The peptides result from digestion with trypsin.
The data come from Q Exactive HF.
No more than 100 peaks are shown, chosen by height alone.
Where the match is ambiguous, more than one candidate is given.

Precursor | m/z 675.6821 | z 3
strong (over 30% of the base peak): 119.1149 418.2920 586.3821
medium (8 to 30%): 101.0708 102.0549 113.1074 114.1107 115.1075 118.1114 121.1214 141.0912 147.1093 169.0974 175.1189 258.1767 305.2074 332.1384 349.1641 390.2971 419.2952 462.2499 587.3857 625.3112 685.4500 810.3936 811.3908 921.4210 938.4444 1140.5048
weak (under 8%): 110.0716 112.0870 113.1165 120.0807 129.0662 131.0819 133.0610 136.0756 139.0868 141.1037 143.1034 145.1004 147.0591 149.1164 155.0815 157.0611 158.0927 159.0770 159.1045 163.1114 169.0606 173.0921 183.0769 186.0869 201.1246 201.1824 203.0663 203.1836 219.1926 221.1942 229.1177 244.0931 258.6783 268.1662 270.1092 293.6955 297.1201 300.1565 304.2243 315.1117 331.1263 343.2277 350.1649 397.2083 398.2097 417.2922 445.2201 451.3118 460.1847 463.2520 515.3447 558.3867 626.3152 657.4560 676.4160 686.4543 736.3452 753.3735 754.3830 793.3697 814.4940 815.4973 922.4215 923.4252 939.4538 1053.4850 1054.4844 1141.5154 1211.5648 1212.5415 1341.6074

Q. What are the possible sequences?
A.
#1 (itraq8)-LPAVEASDQGQYLC(pam)R (0.90)

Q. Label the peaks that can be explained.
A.
175.12,y1 +R
349.16,y2 +C(pam)
462.25,y3 +L
625.31,y4 +Y
753.37,y5 +Q
810.39,y6 +G
938.44,y7 +Q
1053.49,y8 +D
1140.50,y9 +S
1211.56,y10 +A
418.29,b1 +(itraq8)-L
515.34,b2 +P
586.38,b3 +A
685.45,b4 +V
814.49,b5 +E
158.09,y1-NH3
332.14,y2-NH3
445.22,y3-NH3
736.35,y5-NH3
793.37,y6-NH3
921.42,y7-NH3
390.30,a1
558.39,a3
657.46,a4
131.08,int(AS-CO)
159.08,int(AS)
169.10,int(PA)
186.09,int(QG)
201.12,int(VE-CO)
203.07,int(SD)
229.12,int(VE)
244.09,int(DQ)
268.17,int(PAV)
300.16,int(AVE)
331.13,int(SDQ)
397.21,int(PAVE)
101.07,Q immonium
102.05,E immonium
112.09,R-NH3 immonium
136.08,Y immonium
113.11,tag reporter
113.12,tag reporter
114.11,tag reporter
115.11,tag reporter
118.11,tag reporter
119.11,tag reporter
121.12,tag reporter
350.16,y2 iso1
398.21,int(PAVE) iso1
419.30,b1 iso1
463.25,y3 iso1
587.39,b3 iso1
626.32,y4 iso1
686.45,b4 iso1
754.38,y5 iso1
811.39,y6 iso1
815.50,b5 iso1
922.42,y7-NH3 iso1
923.43,y7-NH3 iso2
939.45,y7 iso1
1054.48,y8 iso1
1141.52,y9 iso1